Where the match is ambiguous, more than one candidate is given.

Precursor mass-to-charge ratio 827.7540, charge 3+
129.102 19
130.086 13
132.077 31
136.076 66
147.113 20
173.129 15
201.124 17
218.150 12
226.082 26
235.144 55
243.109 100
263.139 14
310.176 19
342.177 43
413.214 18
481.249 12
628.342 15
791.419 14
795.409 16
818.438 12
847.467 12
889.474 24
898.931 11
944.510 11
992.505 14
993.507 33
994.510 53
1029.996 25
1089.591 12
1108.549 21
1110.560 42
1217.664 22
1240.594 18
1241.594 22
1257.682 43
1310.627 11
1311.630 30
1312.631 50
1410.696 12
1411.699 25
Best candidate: YVDSEGHLYTVPIREQGNIYK, strong
Formula: C112H169N29O35 | Theoretical neutral mass: 2480.2336 Da | Explained intensity: 29% | Bonds covered: 7 of 20 | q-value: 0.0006 | Protein: Caveolin-1 (Cav1, P49817) | Residues: 6-26 | Protein's organism: Mus musculus
Matched peaks:
136.076	immonium Y
235.144	a2+
1029.996	b18++
1217.664	y10+
147.113	y1+
129.102	y1-H2O+
310.176	y2+
413.214	int. QGNI
263.139	b2+
130.086	y1-NH3+
847.467	y14++
944.510	y16++

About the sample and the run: Species sampled: Mus musculus. Anti-Flag immunoprecipitation eluates from Min6 cells were reduced with DTT, alkylated with iodoacetamide, digested with trypsin on 10 kDa filters (FASP), desalted on StageTips, and analysed by shotgun LC-MS/MS on an Orbitrap Fusion Lumos. Conditions of this sample: strain: Min6; material: pancreatic beta cell line cells; treatment: anti-Flag pull-down; extract: Flag immunoprecipitation eluate. Proteolysis was carried out with trypsin. Fragmentation was carried out by HCD, with Orbitrap Fusion Lumos as the instrument.